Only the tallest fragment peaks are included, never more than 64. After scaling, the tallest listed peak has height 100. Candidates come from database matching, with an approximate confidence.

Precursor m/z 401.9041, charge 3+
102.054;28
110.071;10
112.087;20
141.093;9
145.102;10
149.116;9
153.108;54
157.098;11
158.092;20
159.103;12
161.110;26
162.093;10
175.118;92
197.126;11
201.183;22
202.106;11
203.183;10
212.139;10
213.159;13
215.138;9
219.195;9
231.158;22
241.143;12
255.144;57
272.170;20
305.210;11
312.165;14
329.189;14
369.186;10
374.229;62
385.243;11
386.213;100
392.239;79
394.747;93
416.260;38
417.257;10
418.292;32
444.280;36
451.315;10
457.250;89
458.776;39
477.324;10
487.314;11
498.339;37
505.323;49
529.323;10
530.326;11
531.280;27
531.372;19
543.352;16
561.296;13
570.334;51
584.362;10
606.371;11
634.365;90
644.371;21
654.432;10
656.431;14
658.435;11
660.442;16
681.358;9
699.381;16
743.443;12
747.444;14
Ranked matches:
1) [iTRAQ8plex]-SIELAGGPR | secure
Modified residues: an iTRAQ 8-plex tag on the N-terminus
Chemical formula: C45[13C]7H90N15[15N]O16
Calculated monoisotopic mass: 1202.6926 Da
Share of listed intensity explained: 49%
Source protein: Plant heme peroxidase family profile domain-containing protein (PTTT1_LOCUS40782, A0A8J9XAI2)
Precursor neutral mass: 1202.690 Da
Fragment annotation: 102.054 (imm(E)), 112.087 (imm(R-NH3)), 158.092 (y1-NH3), 175.118 (y1), 255.144 (y2-NH3), 272.170 (y2), 305.210 (tag ion), 312.165 (y3-NH3), 329.189 (y3), 369.186 (y4-NH3), 386.213 (y4), 392.239 (b1), 457.250 (y5), 477.324 (a2), 487.314 (b2-H2O), 505.323 (b2), 570.334 (y6), 606.371 (a3), 634.365 (b3), 681.358 (y7-H2O), 699.381 (y7), 747.444 (b4)

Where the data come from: The sample originates from Phaeodactylum tricornutum. The peptides result from digestion with trypsin. Note that the instrument was LTQ Orbitrap Velos.